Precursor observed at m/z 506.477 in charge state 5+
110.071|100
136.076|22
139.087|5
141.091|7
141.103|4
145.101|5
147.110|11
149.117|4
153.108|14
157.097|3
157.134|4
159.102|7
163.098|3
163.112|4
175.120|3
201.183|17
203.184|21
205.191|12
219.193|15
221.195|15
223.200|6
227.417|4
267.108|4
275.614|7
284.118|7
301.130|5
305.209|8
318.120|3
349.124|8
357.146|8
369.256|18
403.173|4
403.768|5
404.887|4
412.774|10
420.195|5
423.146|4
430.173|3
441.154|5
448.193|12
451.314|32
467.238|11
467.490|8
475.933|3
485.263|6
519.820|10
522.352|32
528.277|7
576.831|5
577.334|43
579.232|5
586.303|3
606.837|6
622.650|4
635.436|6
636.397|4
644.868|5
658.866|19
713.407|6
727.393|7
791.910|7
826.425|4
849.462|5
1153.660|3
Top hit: (itraq8)-K(itraq8)SVDDYHEC(pam)HLAK(itraq8)
Chance of being right: 0.75
Precursor neutral mass: 2527.349 Da
Peak annotations:
110.071,immonium H
136.076,immonium Y
267.108,int HE
301.130,int YH
305.209,tag ion
369.256,b1²⁺
403.768,b2-H2O²⁺
404.887,y7³⁺
412.774,b2²⁺
441.154,int HEC(pam)
451.314,y1
485.263,b7³⁺
519.820,b4²⁺
522.352,y2
528.277,b8³⁺
577.334,b5²⁺
635.436,y3
658.866,b6²⁺
727.393,b7²⁺
791.910,b8²⁺
1153.660,b5

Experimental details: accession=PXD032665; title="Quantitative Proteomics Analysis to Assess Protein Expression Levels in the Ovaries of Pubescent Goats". Species: Capra hircus. Sample details: strain: Anhui white goat; material: ovary; itraq mix: prepubertal and pubertal ovaries. Proteins were proteolysed with trypsin. Mass spectrometer: Q Exactive HF.